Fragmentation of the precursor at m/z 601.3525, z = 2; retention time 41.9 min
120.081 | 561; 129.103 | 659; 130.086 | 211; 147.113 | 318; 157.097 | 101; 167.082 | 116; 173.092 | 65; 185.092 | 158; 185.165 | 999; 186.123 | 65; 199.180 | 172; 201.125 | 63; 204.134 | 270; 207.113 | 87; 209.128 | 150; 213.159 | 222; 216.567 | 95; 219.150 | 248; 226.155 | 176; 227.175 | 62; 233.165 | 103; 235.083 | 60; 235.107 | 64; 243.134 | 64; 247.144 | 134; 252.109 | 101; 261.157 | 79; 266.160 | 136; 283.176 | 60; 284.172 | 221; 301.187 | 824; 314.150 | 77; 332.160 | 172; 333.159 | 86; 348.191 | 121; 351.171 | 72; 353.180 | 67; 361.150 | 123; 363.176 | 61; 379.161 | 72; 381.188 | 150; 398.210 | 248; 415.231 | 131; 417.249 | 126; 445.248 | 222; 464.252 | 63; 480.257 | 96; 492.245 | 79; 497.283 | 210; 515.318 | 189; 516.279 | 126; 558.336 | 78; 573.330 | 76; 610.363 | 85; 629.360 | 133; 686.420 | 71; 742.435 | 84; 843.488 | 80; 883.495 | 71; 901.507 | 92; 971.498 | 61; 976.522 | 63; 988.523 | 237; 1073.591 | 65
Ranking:
* KPSFLITNPGK (confidence 0.99)
Modifications: none; Molecular formula: C56H92N14O15; Theoretical neutral mass: 1200.6867 Da; Share of listed intensity explained: 47%; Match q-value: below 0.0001; Residues whose order the peaks leave open: S3-F4
What each peak is: 120.081 -> imm(F); 129.103 -> y1-H2O; 130.086 -> y1-NH3; 147.113 -> y1; 186.123 -> y2-H2O; 204.134 -> y2; 209.128 -> b2-NH3; 226.155 -> b2; 283.176 -> y3-H2O; 301.187 -> y3; 314.150 -> internal PSF-H2O; 332.160 -> internal PSF; 348.191 -> internal SFL; 398.210 -> y4-NH3; 415.231 -> y4; 480.257 -> y9-NH3²⁺; 516.279 -> y5; 573.330 -> b5; 629.360 -> y6; 686.420 -> b6; 742.435 -> y7; 883.495 -> b8-H2O; 901.507 -> b8; 1073.591 -> y10

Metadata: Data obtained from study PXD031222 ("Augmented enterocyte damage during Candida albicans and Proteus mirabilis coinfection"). Species listed for the study: Candida albicans and Proteus mirabilis HI4320. Proteins were proteolysed with trypsin. Source instrument: Q Exactive HF.